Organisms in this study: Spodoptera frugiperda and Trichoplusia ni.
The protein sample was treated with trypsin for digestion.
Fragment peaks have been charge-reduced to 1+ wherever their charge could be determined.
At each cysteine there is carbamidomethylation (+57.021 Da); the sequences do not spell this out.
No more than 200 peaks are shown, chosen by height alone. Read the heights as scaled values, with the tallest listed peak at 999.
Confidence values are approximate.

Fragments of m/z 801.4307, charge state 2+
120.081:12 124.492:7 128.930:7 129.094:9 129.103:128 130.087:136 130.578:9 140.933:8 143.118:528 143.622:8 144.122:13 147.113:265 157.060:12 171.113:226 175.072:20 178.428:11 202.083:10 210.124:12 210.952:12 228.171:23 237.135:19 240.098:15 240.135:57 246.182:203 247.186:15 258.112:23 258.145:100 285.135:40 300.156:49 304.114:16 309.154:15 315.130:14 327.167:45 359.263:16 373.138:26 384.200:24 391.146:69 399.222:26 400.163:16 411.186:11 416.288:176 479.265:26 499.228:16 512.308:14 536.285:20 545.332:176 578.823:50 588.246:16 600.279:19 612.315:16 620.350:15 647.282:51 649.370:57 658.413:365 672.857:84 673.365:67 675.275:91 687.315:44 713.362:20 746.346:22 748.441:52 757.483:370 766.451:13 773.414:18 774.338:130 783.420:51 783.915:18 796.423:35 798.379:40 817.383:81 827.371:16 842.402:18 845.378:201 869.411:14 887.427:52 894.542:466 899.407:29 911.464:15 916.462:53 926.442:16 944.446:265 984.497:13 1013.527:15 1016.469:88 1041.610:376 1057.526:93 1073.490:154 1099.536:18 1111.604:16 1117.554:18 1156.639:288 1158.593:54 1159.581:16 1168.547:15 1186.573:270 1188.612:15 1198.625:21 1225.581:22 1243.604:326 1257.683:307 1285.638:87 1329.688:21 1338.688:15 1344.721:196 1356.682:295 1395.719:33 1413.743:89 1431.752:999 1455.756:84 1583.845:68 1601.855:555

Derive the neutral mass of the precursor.
Multiplying (m/z − 1.00728) by 2 gives a neutral mass of 1600.847 Da.

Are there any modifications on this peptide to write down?
No reportable modification.

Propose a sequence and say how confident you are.
GISSTDFHVLEGLVK
Probability correct: 0.99

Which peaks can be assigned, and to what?
Imm-F 120.081, y1-H2O 129.103, y1-NH3 130.087, a2 143.118, a2 13C 144.122, y1 147.113, SS-H2O internal 157.060, b2 171.113, SS internal 175.072, y2-H2O 228.171, HV internal 237.135, b3-H2O 240.135, y2 246.182, y2 13C 247.186, b3 258.145, FH internal 285.135, LEG internal 300.156, STD internal 304.114, b4-H2O 327.167, y3 359.263, SSTD internal 391.146, VLEG internal 399.222, DFH internal 400.163, y4 416.288, HVLE internal 479.265, DFHV internal 499.228, y9-H2O²⁺ 512.308, y5 545.332, y10²⁺ 578.823, y6 658.413, y12²⁺ 672.857, y12²⁺ 13C 673.365, y7 757.483, a8 817.383, b8-H2O 827.371, b8 845.378, y8 894.542, b9-H2O 926.442, b9 944.446, y9 1041.610, b10 1057.526, y10 1156.639, b11 1186.573, b12-H2O 1225.581, b12 1243.604, y11 1257.683, y12 1344.721, b13 1356.682, y13-H2O 1413.743, y13 1431.752, b14 1455.756, prec 1601.855

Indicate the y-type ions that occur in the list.
y1, y2, y3, y4, y5, y6, y7, y8, y9, y10, y11, y12 and y13.

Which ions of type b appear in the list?
b2, b3, b8, b9, b10, b11, b12, b13 and b14.

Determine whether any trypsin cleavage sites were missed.
The peptide contains none.